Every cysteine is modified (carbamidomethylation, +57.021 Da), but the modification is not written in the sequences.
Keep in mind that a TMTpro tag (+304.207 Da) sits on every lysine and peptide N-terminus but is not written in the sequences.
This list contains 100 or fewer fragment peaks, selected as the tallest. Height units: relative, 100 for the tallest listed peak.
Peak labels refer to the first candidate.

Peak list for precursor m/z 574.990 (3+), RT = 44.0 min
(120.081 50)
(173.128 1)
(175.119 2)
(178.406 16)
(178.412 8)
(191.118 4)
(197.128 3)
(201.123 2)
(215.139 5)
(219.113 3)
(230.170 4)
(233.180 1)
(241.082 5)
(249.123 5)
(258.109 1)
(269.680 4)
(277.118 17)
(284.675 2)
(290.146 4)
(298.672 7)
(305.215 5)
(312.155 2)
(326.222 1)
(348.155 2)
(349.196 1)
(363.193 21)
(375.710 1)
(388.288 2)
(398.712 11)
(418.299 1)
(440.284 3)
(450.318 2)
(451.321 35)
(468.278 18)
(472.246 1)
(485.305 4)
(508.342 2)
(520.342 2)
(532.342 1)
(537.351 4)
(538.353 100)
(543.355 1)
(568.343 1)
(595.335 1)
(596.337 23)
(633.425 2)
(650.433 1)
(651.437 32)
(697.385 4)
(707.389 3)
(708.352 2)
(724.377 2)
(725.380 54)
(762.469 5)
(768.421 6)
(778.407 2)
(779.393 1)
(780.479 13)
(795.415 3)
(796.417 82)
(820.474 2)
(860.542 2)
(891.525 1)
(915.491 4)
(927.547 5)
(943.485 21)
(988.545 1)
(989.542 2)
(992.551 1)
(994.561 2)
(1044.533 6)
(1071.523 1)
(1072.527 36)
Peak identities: 451.321 -> y1 +K, 538.353 -> y2 +S, 269.680 -> y2++, 651.437 -> y3 +I, 326.222 -> y3++, 780.479 -> y4 +E, 927.547 -> y5 +F, 468.278 -> b1 +Y, 596.337 -> b2 +Q, 725.380 -> b3 +E, 796.417 -> b4 +A, 943.485 -> b5 +F, 1072.527 -> b6 +E, 520.342 -> y2-H2O, 633.425 -> y3-H2O, 762.469 -> y4-H2O, 708.352 -> b3-NH3, 778.407 -> b4-H2O, 779.393 -> b4-NH3, 440.284 -> a1, 568.343 -> a2, 697.385 -> a3, 768.421 -> a4, 915.491 -> a5, 1044.533 -> a6, 173.128 -> internal-IS-CO, 191.118 -> internal-AF-CO, 201.123 -> internal-IS, 219.113 -> internal-AF, 249.123 -> internal-FE-CO, 258.109 -> internal-QE, 277.118 -> internal-FE, 348.155 -> internal-EAF, 120.081 -> imm. F, 305.215 -> intact tag
Candidate: YQEAFEISK (99%)
Mods: only the fixed ones | Explained intensity: 80% | Observed mass: 1721.948 Da

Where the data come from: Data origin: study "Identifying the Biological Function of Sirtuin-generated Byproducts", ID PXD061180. Organism: Homo sapiens. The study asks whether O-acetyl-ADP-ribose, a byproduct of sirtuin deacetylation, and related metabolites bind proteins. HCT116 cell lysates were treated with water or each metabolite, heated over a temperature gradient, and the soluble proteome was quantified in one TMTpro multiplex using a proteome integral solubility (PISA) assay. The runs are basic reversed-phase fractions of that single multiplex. The sample: strain: HCT116; material: cell lysate; extract: soluble fraction after 48-58 °C heat gradient; multiplexed treatments: water control, O-acetyl-ADP-ribose, ADP-ribose, nicotinamide, NAD, AMP (1 mM each). The protease used was trypsin. The mass spectrometer used was Orbitrap Fusion Lumos, with HCD as the fragmentation method.